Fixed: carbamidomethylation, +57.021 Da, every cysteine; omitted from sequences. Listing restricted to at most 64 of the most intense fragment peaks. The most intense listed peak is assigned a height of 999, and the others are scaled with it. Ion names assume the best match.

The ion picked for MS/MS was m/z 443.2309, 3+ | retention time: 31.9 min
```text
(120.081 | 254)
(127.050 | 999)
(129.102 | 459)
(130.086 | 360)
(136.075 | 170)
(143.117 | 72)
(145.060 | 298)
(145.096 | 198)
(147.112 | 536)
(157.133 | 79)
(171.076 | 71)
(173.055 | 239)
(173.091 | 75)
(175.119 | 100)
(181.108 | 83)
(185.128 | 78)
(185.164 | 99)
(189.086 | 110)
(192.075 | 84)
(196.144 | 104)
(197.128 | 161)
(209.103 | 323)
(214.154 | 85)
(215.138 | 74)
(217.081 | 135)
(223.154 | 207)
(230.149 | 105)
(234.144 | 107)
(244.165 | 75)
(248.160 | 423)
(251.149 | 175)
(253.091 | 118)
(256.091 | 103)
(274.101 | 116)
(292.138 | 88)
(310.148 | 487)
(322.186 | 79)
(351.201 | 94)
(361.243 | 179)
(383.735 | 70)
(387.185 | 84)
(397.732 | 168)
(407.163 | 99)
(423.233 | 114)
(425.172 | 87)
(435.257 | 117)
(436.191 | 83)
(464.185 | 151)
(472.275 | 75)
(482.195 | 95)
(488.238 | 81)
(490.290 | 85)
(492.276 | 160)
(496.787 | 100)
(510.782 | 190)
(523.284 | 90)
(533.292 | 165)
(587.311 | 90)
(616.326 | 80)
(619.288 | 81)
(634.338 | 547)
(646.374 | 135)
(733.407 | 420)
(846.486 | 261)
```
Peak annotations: 147.112 -> y1, 248.160 -> y2, 361.243 -> y3, 490.290 -> y4, 634.338 -> y6, 733.407 -> y7, 846.486 -> y8, 492.276 -> y9++, 173.055 -> b2, 274.101 -> b3, 482.195 -> b5, 129.102 -> y1-H2O, 130.086 -> y1-NH3, 230.149 -> y2-H2O, 472.275 -> y4-H2O, 616.326 -> y6-H2O, 256.091 -> b3-H2O, 464.185 -> b5-H2O, 145.060 -> a2, 292.138 -> TAH-H2O internal, 310.148 -> TAH internal, 322.186 -> AHI internal, 387.185 -> GSEL internal, 423.233 -> TAHI internal
Candidates:
#1 GDTAHIVGSELTK (99%)
Modifications: none
Elemental formula: C56H94N16O21
Calculated mass: 1326.6779 Da
Precursor mass error: -5.3 ppm
Matched intensity: 49%
Bond coverage: 10 of 12
Order taken from the database: G1-D2, G8-S9

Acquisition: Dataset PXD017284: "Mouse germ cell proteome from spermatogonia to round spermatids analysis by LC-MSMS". The sample comes from Mus musculus. Sample conditions: material: male germ cells; fraction: fraction 1. Proteolysis: trypsin. The fragmentation method was HCD, and the measurements were made on Q Exactive HF.